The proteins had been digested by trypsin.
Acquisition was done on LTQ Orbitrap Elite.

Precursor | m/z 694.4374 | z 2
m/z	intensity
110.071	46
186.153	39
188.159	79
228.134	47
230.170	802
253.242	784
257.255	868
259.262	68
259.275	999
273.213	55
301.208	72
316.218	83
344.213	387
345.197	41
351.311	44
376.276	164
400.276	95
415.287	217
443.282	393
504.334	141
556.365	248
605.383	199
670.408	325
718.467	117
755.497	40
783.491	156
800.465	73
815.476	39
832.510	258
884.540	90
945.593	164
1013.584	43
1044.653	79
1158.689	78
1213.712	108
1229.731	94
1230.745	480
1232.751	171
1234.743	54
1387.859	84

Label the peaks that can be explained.
y1 376.276, y2 504.334, y3 605.383, y4 718.467, y5 832.510, y6 945.593, y7 1044.653, b1 344.213, b2 443.282, b3 556.365, b4 670.408, b5 783.491, b6 884.540, y5-NH3 815.476, a1 316.218, a2 415.287, a5 755.497, parent 1387.859, tag ion 230.170

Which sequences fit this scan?
(+229.16)-NVINLTQK(+229.16), 0.99